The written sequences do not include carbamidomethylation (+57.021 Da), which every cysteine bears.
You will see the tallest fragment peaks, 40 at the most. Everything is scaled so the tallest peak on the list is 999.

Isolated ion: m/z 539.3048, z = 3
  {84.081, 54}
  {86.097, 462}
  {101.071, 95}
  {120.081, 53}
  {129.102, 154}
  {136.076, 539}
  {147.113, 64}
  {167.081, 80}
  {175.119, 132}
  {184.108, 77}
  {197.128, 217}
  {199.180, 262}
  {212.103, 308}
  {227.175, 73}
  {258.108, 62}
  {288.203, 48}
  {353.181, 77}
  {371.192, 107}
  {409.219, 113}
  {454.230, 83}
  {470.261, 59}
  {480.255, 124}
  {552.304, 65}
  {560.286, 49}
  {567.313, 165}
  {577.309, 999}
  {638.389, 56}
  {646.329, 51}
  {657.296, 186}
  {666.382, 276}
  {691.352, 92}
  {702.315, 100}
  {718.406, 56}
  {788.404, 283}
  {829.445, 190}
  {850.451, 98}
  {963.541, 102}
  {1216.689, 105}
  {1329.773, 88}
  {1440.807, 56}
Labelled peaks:
175.119	y1 +R
288.203	y2 +L
552.304	y9^2
1216.689	y10 +L
1329.773	y11 +L
1440.807	y12-NH3
84.081	Imm-K-NH3
86.097	Imm-L/I
101.071	Imm-Q
Assignment: ASQLLEQTKLSELR
Match probability: 90%
Modified residues: none; Molecular formula: C69H122N20O24; Precursor mass error: -0.9 ppm; Matched intensity: 18%; Backbone bonds with an ion: 5 of 13; Residues the ladder does not order: A1-Q3, E6-E12

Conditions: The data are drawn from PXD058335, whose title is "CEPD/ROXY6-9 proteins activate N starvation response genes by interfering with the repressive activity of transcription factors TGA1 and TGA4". The biological source of the sample is Arabidopsis thaliana. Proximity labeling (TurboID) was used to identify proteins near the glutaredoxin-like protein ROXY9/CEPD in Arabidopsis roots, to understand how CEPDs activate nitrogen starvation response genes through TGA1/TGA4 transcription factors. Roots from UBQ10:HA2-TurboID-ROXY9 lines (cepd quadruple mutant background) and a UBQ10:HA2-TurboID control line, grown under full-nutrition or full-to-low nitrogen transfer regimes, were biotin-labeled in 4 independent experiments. Sample conditions: strain: Col-0; material: root; treatment: biotin 150 µM, 1 h; extract: streptavidin pull-down of biotinylated proteins. For digestion, trypsin was used. The mass spectrometer was Q Exactive HF. Fragments with a clear isotope pattern were recalculated as singly charged ions.